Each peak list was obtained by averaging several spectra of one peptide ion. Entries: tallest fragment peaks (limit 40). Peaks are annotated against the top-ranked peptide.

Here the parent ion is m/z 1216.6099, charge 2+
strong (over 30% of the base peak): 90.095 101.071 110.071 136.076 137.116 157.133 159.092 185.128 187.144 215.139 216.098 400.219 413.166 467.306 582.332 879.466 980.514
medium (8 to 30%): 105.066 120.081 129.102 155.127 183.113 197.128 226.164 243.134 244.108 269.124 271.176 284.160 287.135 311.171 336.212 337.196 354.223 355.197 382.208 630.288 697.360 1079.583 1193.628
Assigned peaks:
| m/z | ion |
|---|---|
| 185.13 | b2+ +LA |
| 400.22 | b4+ +SQ |
| 129.10 | y1-H2O+ |
| 382.21 | b4-H2O+ |
| 582.33 | b6-H2O+ |
| 157.13 | a2+ |
| 101.07 | immonium Q |
| 159.09 | immonium W |
Leading candidate: LASQLSGWELNVM(cam)TVDD(cam)LQAK
Confidence: 20%
Also possible: LASQLSGWELNVM(cam)TVD(cam)DLQAK, probability 20%; LASQLSGWE(cam)LNVM(cam)TVDDLQAK, probability 15%
The peaks do not settle the modification site.

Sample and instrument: In terms of species, the sample is from Escherichia coli. Peptides were fragmented with HCD.